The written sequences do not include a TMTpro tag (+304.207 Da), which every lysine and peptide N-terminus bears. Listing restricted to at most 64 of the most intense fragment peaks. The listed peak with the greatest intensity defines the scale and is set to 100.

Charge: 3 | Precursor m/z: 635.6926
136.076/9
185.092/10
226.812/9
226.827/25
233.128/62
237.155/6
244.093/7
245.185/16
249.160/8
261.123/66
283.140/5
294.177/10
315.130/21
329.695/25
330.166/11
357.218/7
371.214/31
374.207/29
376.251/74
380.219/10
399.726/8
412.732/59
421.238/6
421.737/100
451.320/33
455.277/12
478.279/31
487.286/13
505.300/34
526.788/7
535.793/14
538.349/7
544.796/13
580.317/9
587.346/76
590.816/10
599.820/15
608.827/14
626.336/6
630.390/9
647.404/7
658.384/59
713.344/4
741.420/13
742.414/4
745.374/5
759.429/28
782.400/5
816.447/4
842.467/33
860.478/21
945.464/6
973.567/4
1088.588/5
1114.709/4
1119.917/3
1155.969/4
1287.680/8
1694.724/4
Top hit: APNATTIDAGAIPYLL (near certain, 99%)
Explained intensity: 41%
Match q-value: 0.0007
Organism: Bdellovibrio bacteriovorus
Neutral mass: 1904.056 Da
Termini: one end was not made by the enzyme
Order taken from the database: P2-N3, A9-A11, P13-Y14
Marked peaks:
136.076 immonium Y
244.093 internal DAG
245.185 y2
283.140 internal PNA
315.130 internal DAGA
330.166 internal TID
374.207 internal IPY
376.251 b1
505.300 y4
587.346 b3
630.390 a4
658.384 b4
741.420 b5-H2O
759.429 b5
842.467 b6-H2O
860.478 b6
973.567 b7
1088.588 b8
1287.680 b11

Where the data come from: Proteolytic enzyme: trypsin. The measurements were made on Orbitrap Fusion Lumos.